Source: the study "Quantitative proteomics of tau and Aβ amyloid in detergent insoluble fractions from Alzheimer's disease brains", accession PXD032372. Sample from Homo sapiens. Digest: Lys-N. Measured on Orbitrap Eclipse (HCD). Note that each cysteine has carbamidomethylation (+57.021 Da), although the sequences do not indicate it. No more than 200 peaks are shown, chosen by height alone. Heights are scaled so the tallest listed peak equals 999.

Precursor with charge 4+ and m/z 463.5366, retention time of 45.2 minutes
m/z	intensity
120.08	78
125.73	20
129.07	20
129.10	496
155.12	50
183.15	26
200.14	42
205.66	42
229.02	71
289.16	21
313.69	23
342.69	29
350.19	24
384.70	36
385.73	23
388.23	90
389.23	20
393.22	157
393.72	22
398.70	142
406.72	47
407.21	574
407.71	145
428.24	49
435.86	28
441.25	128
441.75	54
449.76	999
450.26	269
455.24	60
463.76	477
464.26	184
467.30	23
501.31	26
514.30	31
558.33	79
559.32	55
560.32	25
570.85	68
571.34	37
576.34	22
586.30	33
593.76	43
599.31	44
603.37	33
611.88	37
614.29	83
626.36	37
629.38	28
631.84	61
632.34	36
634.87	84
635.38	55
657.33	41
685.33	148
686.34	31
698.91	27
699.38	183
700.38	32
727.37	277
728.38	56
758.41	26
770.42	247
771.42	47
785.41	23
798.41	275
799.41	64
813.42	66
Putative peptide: KKVVQQLRLEAGLNRV, high
Modifications: none | Elemental formula: C81H147N27O22 | Precursor mass error: -2.2 ppm | Share of listed intensity explained: 16% | Bond coverage: 10 of 15 | Source protein: Guanine nucleotide-binding protein G(I)/G(S)/G(O) subunit gamma-5 (GNG5, P63218) | Residues: 11-26 | Measured neutral mass: 1850.117 Da
Marked peaks:
129.10 b2^2
388.23 y3
389.23 y3 13C
501.31 y4
514.30 y9^2
558.33 y5
570.85 y10^2
603.37 b10-NH3^2
611.88 b10^2
626.36 y11-NH3^2
629.38 y6
634.87 y11^2
635.38 y11^2 13C
698.91 y12^2
758.41 y7